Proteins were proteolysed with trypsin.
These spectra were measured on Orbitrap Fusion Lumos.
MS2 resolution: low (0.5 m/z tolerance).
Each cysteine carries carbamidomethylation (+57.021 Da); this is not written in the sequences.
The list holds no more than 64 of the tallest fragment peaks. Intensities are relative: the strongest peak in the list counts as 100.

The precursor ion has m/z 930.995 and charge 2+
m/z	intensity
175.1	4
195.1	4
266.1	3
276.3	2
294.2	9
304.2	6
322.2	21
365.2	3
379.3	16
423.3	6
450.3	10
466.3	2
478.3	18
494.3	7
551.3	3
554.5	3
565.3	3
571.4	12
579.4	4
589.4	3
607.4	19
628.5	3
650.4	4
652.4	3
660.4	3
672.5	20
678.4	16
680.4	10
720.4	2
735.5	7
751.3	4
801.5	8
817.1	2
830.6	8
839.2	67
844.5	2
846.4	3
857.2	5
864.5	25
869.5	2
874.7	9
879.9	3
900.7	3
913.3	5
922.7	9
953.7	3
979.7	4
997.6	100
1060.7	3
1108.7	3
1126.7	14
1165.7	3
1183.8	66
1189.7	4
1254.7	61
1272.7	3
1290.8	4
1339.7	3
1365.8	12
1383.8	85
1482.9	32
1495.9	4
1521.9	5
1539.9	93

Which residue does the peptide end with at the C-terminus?
Arginine, written R.

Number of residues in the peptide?
Peptide length = 18 residues.

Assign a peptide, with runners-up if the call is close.
LAHGVEAGEPVETPTVVR [99%]

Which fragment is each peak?
175.1 y_1, 294.2 a_3, 304.2 b_3-H2O, 322.2 b_3, 379.3 b_4, 450.3 a_5, 478.3 b_5, 554.5 y_5-NH3, 571.4 y_5, 579.4 a_6, 589.4 b_6-H2O, 607.4 b_6, 650.4 a_7, 660.4 b_7-H2O, 672.5 y_6, 678.4 b_7, 735.5 b_8, 801.5 y_7, 839.2 y_16(2+), 846.4 b_9-H2O, 864.5 b_9, 874.7 y_17(2+), 900.7 y_8, 979.7 y_9-H2O, 997.6 y_9, 1060.7 b_11, 1108.7 y_10-H2O, 1126.7 y_10, 1165.7 y_11-H2O, 1183.8 y_11, 1189.7 b_12, 1254.7 y_12, 1272.7 b_13-H2O, 1290.8 b_13, 1365.8 y_13-H2O, 1383.8 y_13, 1482.9 y_14, 1521.9 y_15-H2O, 1539.9 y_15

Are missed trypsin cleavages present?
No site was missed.

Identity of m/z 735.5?
The peak at m/z 735.5 is assigned to b_8, which represents the first 8 residues (LAHGVEAG), charge 1+.

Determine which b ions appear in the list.
b3, b4, b5, b6, b7, b8, b9, b11, b12 and b13.